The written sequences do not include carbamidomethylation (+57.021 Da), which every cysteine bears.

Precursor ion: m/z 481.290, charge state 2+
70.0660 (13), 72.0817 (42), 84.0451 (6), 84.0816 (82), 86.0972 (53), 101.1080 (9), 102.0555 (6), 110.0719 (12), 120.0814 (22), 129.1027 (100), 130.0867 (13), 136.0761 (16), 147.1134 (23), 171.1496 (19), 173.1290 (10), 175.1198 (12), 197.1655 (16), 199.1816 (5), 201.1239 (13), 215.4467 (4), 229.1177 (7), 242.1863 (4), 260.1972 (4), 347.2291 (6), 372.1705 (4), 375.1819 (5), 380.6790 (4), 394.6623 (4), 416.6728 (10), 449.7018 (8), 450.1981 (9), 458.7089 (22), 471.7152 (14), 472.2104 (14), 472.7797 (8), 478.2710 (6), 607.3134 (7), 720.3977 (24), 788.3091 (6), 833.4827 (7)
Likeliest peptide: KILEMSIK
Certainty: 99%
Could also be: none
PTMs: none | Chemical formula: C43H80N10O12S | Calculated mass: 960.5678 Da | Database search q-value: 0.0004 | Neutral mass: 960.565 Da
Annotation: y1 (147.1134), y2 (260.1972), y3 (347.2291), y4 (478.2710), y5 (607.3134), y6 (720.3977), y7 (833.4827), b2 (242.1863), y1-H2O (129.1027), y1-NH3 (130.0867), a1 (101.1080), prec-NH3 2+ (472.7797), Imm-E-H2O (84.0451), Imm-K-NH3 (84.0816), Imm-L/I (86.0972), Imm-E (102.0555)

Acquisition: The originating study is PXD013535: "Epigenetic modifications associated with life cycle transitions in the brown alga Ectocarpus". Species sampled: Ectocarpus siliculosus. The sample: strain: Ec32; material: histones from isolated nuclei; extract: acid-extracted histones, SDS-PAGE gel band, protease digest. Digestion protease: trypsin. Fragmentation by HCD; spectra measured on Q Exactive HF-X.